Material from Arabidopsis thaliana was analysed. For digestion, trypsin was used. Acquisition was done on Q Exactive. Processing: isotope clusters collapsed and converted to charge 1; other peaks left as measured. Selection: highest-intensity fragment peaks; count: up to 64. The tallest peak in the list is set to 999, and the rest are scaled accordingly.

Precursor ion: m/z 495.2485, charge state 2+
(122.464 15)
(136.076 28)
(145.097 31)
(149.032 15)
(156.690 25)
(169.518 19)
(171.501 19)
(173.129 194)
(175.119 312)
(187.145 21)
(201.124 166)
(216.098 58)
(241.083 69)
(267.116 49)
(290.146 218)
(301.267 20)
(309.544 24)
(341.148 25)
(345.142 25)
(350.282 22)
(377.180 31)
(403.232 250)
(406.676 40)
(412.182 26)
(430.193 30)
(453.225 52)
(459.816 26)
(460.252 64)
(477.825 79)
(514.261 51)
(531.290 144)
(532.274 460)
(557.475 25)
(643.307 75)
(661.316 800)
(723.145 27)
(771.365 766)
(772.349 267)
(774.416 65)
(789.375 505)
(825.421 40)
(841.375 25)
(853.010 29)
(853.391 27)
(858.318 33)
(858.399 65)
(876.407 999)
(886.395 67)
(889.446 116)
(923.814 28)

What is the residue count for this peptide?
8 residues long.

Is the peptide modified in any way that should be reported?
Nope.

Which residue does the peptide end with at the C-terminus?
Arginine (R).

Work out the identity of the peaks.
y(1) +R (175.119) | y(2) +D (290.146) | y(3) +I (403.232) | y(4) +E (532.274) | y(5) +E (661.316) | y(6) +Q (789.375) | y(7) +S (876.407) | b(2) +LS (201.124) | y(4)-H2O (514.261) | y(5)-H2O (643.307) | y(6)-H2O (771.365) | y(6)-NH3 (772.349) | y(7)-H2O (858.399) | y(7)-NH3++ (430.193) | a(2) (173.129) | SQ internal (216.098) | SQE internal (345.142)

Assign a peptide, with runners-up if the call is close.
  LSQEEIDR [confident, 99%]

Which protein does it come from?
Heat shock 70 kDa protein BIP1 (BIP1, Q9LKR3), residues 541 to 548; it is shared, with other genes numbering 4.

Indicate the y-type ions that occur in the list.
y1, y2, y3, y4, y5, y6 and y7.

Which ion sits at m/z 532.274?
m/z 532.274 is y(4): the last 4 residues (EIDR), charge 1+.